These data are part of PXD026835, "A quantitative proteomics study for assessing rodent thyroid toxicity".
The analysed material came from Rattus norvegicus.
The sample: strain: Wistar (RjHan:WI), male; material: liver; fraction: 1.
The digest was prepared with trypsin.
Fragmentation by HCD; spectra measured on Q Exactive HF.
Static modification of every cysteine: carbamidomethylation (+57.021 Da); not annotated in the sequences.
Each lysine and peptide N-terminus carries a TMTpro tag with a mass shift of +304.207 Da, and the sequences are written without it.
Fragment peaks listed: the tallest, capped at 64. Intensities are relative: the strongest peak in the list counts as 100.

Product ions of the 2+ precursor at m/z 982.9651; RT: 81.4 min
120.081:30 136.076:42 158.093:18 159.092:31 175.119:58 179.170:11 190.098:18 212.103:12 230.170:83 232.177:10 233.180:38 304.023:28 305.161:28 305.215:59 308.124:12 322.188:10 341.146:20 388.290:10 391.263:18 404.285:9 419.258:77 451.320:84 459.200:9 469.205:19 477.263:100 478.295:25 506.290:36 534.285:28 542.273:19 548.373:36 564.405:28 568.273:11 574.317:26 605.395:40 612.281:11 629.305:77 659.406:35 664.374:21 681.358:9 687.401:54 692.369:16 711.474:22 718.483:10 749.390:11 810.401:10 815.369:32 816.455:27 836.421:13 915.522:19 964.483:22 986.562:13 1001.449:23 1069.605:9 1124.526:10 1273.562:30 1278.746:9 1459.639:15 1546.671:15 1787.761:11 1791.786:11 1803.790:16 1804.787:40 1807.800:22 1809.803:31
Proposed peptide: NSWGSQWGESGYFR
Probability: 0.99
Precursor error: +1.0 ppm; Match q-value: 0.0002; Source protein: Dipeptidyl peptidase 1 (Ctsc, P80067); Residues: 426-439; Organism: Rattus norvegicus; Order not shown by the fragments: G8-E9, G11-Y12
Fragment ions: y1 +R 175.119, y2 +F 322.188, y4 +GY 542.273, y5 +S 629.305, y7 +GE 815.369, y8 +W 1001.449, y11 +GSQ 1273.562, y12 +W 1459.639, y13 +S 1546.671, b1 +N 419.258, b2 +S 506.290, b3 +W 692.369, b4 +G 749.390, b5 +S 836.421, b6 +Q 964.483, y1-NH3 158.093, y2-NH3 305.161, y5-NH3 612.281, a1 391.263, a2 478.295, a3 664.374, int SGY 308.124, int WGSQ 459.200, imm(F) 120.081, imm(Y) 136.076, imm(W) 159.092, intact tag 305.215
Looks chimeric with: GDPIPNEQVFIK/2 at m/z 983.07, with y1 451.320, b2 477.263, y2 564.405, b3 574.317, b4 687.401, y3 711.474, y8 1278.746